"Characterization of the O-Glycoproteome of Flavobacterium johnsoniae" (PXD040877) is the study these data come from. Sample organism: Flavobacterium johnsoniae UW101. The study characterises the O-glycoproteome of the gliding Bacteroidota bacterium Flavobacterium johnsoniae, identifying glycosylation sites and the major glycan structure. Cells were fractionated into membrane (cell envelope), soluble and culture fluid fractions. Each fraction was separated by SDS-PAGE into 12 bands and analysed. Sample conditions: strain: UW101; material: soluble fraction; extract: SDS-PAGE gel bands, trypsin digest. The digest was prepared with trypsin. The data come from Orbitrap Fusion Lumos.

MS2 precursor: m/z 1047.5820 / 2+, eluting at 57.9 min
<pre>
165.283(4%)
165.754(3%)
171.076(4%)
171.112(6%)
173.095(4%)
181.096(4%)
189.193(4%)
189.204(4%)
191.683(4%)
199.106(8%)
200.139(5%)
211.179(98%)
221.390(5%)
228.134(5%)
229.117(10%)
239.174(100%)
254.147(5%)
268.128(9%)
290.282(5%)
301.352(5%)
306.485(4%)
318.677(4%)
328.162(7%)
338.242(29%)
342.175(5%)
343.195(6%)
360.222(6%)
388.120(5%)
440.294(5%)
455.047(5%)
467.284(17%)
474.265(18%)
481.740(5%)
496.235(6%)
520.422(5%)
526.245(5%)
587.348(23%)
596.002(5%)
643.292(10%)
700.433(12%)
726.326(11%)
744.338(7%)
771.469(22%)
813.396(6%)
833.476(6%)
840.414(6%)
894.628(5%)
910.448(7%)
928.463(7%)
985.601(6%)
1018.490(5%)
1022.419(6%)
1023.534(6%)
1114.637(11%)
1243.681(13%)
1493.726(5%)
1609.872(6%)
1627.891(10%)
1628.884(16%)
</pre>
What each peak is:
ion	m/z
y3 +NVK	360.222
y4 +N	474.265
y5 +L	587.348
y6 +I	700.433
y7 +A	771.469
y9 +TI	985.601
y10 +E	1114.637
y11 +E	1243.681
y15	1627.891
b2 +(+26)-VI	239.174
b3 +V	338.242
b4 +E	467.284
y3-17	343.195
y15-18	1609.872
b8-18	833.476
a2	211.179
internal PT-28	171.112
internal PT-18	181.096
internal PT	199.106
internal LN-28	200.139
internal LN	228.134
internal VE	229.117
internal NNV	328.162
internal LNN	342.175
internal PTSVEE	643.292
y15+i	1628.884
Possible peptides:
1. (+26)-VIVEPTSVEETIAILNNVK | 90%
Modified residues: an acetaldehyde adduct on the N-terminus
Share of listed intensity explained: 72%
Species: Flavobacterium johnsoniae
Residues whose order the peaks leave open: V1-I2, P5-V8, T11-I12, N17-K19